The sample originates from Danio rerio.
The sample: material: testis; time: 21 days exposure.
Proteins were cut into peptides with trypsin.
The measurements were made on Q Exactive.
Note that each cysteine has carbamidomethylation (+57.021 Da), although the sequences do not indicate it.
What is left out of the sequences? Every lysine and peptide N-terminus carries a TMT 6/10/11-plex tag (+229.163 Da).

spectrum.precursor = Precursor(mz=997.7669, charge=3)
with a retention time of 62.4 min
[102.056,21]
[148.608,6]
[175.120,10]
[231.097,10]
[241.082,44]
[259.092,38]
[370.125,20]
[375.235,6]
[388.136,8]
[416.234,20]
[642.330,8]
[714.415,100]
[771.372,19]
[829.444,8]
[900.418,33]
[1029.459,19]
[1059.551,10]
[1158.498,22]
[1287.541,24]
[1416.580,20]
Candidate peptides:
#1 GEPEEEEEEEEEEEMVDPLETVR - 99%
Calculated mass: 2990.2913 Da
Precursor error: -4.2 ppm
Backbone bonds with an ion: 13 of 22
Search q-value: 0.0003
Source protein: Cytochrome b-c1 complex subunit 6 (uqcrh, Q3B750)
Location: 11-33
Organism: Danio rerio
Identified fragments: {"Imm-E": 102.056, "y1": 175.120, "int(ET)": 231.097, "int(EE-H2O)": 241.082, "int(EE)": 259.092, "int(EEE-H2O)": 370.125, "y3": 375.235, "int(EEE)": 388.136, "b2": 416.234, "b4": 642.330, "y6": 714.415, "b5": 771.372, "y7": 829.444, "b6": 900.418, "b7": 1029.459, "y9": 1059.551, "b8": 1158.498, "b9": 1287.541, "b10": 1416.580}